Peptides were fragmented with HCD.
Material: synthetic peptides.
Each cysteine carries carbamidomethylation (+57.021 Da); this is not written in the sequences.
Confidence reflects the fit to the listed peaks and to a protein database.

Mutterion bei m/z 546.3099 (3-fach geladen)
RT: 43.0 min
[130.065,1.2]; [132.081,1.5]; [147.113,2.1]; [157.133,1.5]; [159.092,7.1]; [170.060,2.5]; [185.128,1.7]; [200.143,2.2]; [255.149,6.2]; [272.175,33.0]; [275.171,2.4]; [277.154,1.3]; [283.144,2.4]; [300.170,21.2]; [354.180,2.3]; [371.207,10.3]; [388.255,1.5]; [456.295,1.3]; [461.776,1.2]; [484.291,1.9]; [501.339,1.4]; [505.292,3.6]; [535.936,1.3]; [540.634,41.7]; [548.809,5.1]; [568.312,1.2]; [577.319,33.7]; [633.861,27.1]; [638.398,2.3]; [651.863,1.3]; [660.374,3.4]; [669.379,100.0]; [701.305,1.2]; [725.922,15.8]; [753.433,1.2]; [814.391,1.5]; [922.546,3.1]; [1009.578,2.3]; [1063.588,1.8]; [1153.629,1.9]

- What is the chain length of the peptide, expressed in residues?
  Its length is 16 residues.

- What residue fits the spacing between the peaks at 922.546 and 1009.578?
  The observed gap, 87.032, agrees with the residue mass of serine (S), 87.032.

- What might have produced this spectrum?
  WLALGSSGGGLHLIQK (prob. 99%)

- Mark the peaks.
  147.113 -> y1; 275.171 -> y2; 388.255 -> y3; 501.339 -> y4; 638.398 -> y5; 922.546 -> y9; 461.776 -> y9++; 1009.578 -> y10; 505.292 -> y10++; 548.809 -> y11++; 1153.629 -> y12; 577.319 -> y12++; 633.861 -> y13++; 669.379 -> y14++; 725.922 -> y15++; 300.170 -> b2; 371.207 -> b3; 484.291 -> b4; 568.312 -> y12-H2O++; 660.374 -> y14-H2O++; 272.175 -> a2; 456.295 -> a4; 540.634 -> p-NH3+++; 157.133 -> int. LA-CO; 185.128 -> int. LA; 159.092 -> immonium W